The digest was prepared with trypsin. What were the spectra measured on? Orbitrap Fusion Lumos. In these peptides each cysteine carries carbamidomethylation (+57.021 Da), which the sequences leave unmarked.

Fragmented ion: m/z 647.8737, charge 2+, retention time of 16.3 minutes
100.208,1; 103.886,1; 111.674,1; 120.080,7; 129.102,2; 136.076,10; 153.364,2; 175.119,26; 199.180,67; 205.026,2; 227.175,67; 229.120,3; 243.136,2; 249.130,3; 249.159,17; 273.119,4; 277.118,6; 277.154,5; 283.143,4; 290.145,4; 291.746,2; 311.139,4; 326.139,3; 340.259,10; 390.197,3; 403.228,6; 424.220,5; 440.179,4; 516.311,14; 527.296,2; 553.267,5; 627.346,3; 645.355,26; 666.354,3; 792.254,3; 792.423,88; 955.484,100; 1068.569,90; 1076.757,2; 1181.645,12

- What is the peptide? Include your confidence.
  LLLYFEILDR
P(correct): 0.99

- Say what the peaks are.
  - y1, 175.12
- y2, 290.15
- y3, 403.23
- y4, 516.31
- y5, 645.36
- y6, 792.42
- y7, 955.48
- y8, 1068.57
- y9, 1181.65
- b2, 227.18
- b3, 340.26
- y2-NH3, 273.12
- y5-H2O, 627.35
- a2, 199.18
- int(LD), 229.12
- int(EI), 243.14
- int(LY-CO), 249.16
- int(FE), 277.12
- int(LY), 277.15
- int(YF-CO), 283.14
- int(YF), 311.14
- int(LYF), 424.22
- int(YFE), 440.18
- int(LYFE), 553.27
- Imm-F, 120.08
- Imm-Y, 136.08